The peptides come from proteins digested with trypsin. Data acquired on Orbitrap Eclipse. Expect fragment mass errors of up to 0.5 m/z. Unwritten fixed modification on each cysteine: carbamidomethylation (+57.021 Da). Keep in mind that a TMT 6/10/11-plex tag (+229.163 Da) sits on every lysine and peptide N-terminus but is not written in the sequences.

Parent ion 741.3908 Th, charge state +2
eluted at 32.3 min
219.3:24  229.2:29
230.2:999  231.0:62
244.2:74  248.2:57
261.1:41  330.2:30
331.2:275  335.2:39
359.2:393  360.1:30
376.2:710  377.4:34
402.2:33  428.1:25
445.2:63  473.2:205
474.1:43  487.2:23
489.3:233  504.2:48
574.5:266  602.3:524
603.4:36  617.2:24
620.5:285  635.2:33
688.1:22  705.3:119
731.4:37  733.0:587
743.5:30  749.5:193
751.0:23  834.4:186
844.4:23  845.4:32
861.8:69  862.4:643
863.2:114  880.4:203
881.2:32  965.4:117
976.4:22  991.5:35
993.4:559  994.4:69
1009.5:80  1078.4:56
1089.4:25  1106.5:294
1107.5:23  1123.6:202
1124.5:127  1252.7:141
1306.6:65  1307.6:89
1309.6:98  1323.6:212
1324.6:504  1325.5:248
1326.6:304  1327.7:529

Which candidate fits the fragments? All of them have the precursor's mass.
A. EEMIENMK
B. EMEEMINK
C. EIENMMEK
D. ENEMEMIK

The answer is D, ENEMEMIK. b and y ions matched in the spectrum: 7 for A, 6 for B, 5 for C and 14 for D.

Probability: 0.99
Ion assignments:
m/z 331.2: a1
m/z 359.2: b1
m/z 360.1: b1 isotope
m/z 376.2: y1
m/z 377.4: y1 isotope
m/z 445.2: a2
m/z 473.2: b2
m/z 474.1: b2 isotope
m/z 489.3: y2
m/z 602.3: b3
m/z 620.5: y3
m/z 705.3: a4
m/z 731.4: y4-H2O
m/z 749.5: y4
m/z 834.4: a5
m/z 844.4: b5-H2O
m/z 845.4: b5-NH3
m/z 862.4: b5
m/z 863.2: b5 isotope
m/z 880.4: y5
m/z 965.4: a6
m/z 976.4: b6-NH3
m/z 991.5: y6-H2O
m/z 993.4: b6
m/z 994.4: b6 isotope
m/z 1009.5: y6
m/z 1089.4: b7-NH3
m/z 1106.5: b7 or y7-NH3
m/z 1123.6: y7
m/z 1124.5: y7 isotope